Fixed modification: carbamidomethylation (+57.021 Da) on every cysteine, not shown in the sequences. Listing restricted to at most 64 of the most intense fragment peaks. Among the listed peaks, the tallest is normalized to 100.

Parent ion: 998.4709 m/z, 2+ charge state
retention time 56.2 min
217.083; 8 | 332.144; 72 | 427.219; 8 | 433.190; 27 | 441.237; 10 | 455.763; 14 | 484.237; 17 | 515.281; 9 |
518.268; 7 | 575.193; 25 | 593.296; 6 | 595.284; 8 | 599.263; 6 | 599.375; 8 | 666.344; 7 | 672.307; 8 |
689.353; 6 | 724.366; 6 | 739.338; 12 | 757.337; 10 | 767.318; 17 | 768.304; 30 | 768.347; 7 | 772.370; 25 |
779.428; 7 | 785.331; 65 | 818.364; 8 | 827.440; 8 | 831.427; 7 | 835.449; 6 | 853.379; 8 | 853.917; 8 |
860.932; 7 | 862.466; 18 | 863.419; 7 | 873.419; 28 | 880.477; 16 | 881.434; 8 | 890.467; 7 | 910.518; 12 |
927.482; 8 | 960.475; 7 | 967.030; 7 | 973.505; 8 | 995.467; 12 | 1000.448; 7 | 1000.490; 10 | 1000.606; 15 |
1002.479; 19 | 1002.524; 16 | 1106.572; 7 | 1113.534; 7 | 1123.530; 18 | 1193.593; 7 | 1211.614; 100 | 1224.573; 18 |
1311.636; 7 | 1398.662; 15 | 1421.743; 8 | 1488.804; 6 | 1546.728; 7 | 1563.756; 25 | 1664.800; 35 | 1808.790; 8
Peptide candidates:
- EEDNSPIPLQTPEITPES, fairly high
PTMs: none | Theoretical neutral mass: 1994.9320 Da | Bond coverage: 7 of 17 | Precursor neutral mass: 1994.927 Da
Annotated peaks:
y3	332.144
y4	433.190
y7	772.370
y8	873.419
y11	1211.614
y13	1421.743
b5	575.193
b7	785.331
b9	995.467
b10	1123.530
b11	1224.573
b14	1563.756
b15	1664.800
y2-H2O	217.083
y11-H2O	1193.593
b7-H2O	767.318
b7-NH3	768.304
b14-NH3	1546.728
a7	757.337
TPEI internal	441.237
PLQTPE internal	666.344

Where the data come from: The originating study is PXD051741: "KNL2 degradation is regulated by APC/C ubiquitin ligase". Sampled organism(s): Arabidopsis thaliana. Recorded for this sample: extract: IgG bead affinity purification, in-gel tryptic digest. Enzyme used for proteolysis: trypsin. The mass spectrometer used for acquisition was maXis.